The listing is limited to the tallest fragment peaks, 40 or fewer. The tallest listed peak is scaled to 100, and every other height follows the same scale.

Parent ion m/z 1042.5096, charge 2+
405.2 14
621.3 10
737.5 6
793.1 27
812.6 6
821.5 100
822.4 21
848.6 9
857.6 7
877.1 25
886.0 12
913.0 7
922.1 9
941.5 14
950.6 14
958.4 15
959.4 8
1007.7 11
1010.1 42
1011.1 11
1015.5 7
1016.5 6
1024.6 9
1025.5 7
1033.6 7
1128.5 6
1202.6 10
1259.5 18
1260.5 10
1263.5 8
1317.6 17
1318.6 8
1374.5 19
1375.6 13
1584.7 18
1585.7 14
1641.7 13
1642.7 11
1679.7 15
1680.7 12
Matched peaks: 405.2 -> y3 | 621.3 -> y5 | 737.5 -> y12^2 | 821.5 -> y14^2 | 877.1 -> y15-18^2 | 886.0 -> y15^2 | 941.5 -> y16-18^2 | 950.6 -> y16^2 | 1015.5 -> y8 | 1033.6 -> p-18^2 | 1128.5 -> y9 | 1259.5 -> y10 | 1260.5 -> y10+i | 1263.5 -> b11 | 1374.5 -> y11 | 1375.6 -> y11+i | 1641.7 -> y14 | 1642.7 -> y14+i | 1679.7 -> b15 | 1680.7 -> b15+i
Candidate: ALEEPAVDMLH[Carbamidomethyl]TVTDMVR, 0.20; else ALEEPAVDM[Carbamidomethyl]LHTVTDMVR, 0.15; else [Carbamidomethyl]-ALEEPAVDMLHTVTDMVR, 0.15; else ALEE[Carbamidomethyl]PAVDMLHTVTDMVR, 0.10; else something else, 0.40
The peaks do not settle the modification site.

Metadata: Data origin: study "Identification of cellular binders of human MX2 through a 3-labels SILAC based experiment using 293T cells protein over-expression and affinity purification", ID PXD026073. This one is from Homo sapiens. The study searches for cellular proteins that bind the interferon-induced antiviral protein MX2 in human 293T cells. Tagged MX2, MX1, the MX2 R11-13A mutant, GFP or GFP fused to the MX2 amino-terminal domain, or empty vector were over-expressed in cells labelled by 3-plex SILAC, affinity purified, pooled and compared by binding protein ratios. Conditions of this sample: strain: 293T; material: cell lysate; extract: streptavidin affinity purification. Peptides were generated by digestion with trypsin. The spectra were recorded on LTQ Orbitrap Velos. Fragment tolerance: 0.5 m/z.